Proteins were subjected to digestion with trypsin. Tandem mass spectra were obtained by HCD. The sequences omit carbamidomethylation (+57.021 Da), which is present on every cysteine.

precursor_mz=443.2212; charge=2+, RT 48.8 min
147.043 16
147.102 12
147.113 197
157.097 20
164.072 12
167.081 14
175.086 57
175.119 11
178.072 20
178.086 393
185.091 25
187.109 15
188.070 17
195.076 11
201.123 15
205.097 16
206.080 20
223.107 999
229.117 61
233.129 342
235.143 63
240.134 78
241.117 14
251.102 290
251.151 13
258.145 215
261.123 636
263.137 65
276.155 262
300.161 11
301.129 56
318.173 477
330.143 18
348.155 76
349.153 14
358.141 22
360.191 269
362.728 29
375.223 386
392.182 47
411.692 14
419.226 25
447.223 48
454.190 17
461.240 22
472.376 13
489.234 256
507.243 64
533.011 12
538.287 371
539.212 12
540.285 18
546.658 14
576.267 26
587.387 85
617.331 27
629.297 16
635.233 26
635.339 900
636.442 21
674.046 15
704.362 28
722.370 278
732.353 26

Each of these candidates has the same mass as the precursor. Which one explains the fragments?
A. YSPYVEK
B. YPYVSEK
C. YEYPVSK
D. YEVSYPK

Best fit: A
Matched b and y fragment ions: 9 for A, 4 for B, 2 for C and 3 for D.

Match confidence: firm
Labelled peaks: 147.11 [y1+]; 157.10 [internal-SP-CO]; 167.08 [internal-SP-H2O]; 185.09 [internal-SP]; 201.12 [internal-VE-CO]; 223.11 [a2+]; 229.12 [internal-VE]; 233.13 [internal-PY-CO]; 235.14 [internal-YV-CO]; 251.10 [b2+]; 258.15 [y2-H2O+]; 261.12 [internal-PY]; 263.14 [internal-YV]; 276.16 [y2+]; 318.17 [y5++]; 330.14 [b3-H2O+]; 348.16 [b3+]; 360.19 [internal-PYV]; 375.22 [y3+]; 392.18 [internal-YVE]; 447.22 [internal-SPYV]; 489.23 [internal-PYVE]; 538.29 [y4+]; 617.33 [y5-H2O+]; 635.34 [y5+]; 704.36 [y6-H2O+]; 722.37 [y6+]